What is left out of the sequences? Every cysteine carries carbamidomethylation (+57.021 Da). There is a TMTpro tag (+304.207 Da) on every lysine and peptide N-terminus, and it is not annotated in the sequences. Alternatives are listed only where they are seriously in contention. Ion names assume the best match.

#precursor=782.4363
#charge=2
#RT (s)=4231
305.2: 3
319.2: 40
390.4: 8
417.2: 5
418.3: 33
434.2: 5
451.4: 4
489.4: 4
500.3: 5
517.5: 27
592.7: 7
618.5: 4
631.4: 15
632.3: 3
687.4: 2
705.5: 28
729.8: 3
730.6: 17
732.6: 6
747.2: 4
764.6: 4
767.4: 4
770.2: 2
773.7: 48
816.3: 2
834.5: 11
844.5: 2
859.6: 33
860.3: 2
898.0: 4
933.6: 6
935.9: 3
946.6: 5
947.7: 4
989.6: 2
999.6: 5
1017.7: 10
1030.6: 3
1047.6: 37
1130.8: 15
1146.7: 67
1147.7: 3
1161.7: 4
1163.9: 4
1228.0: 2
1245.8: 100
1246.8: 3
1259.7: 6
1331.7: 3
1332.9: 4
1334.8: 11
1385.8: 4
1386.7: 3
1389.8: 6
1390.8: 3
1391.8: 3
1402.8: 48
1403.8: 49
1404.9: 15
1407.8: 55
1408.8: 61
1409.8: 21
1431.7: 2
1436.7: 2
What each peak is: [(319.2, "y3"), (390.4, "a1"), (417.2, "y4-17"), (418.3, "b1"), (434.2, "y4"), (489.4, "a2"), (517.5, "b2"), (618.5, "y6"), (631.4, "b3"), (632.3, "b3 iso1"), (687.4, "y7-18"), (705.5, "y7"), (730.6, "b4"), (773.7, "precursor-18^2"), (834.5, "y8"), (859.6, "b5"), (933.6, "y9"), (946.6, "b6"), (999.6, "b7-18"), (1017.7, "b7"), (1030.6, "y10-17"), (1047.6, "y10"), (1130.8, "b8"), (1146.7, "y11"), (1147.7, "y11 iso1"), (1245.8, "b9"), (1246.8, "b9 iso1"), (1332.9, "b10"), (1389.8, "b11"), (1390.8, "b11 iso1")]
Proposed peptide: LVNVESAIDSGR
Confidence in the match: high, 99%
Modifications: only the fixed ones
Chemical formula: C60[13C]7H115N17[15N]2O23
Precursor error: -0.5 ppm
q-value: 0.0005
Neutral mass: 1562.858 Da
Order taken from the database: none

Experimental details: Sample source (organism): Streptomyces venezuelae. The study asks how the response regulator MtrA controls development in Streptomyces venezuelae, whose deletion mutant is bald on R2YE but sporulates on MYM agar. Wild-type and mtrA deletion strains were grown on MYM or R2YE (without glucose) agar and compared by TMT-multiplexed proteomics. Mycelium from 5-day agar colonies lysed (SDS, French press, boiling), methanol/chloroform precipitated, trypsin digested, TMT16plex (12 channels) labelled, pooled, high-pH reversed-phase fractionated, analysed on Orbitrap Eclipse with RTS. Digested with trypsin. The peptide ions were fragmented by CID; the mass spectrometer was Orbitrap Eclipse. Low-resolution MS/MS; allow 0.5 m/z on fragment masses.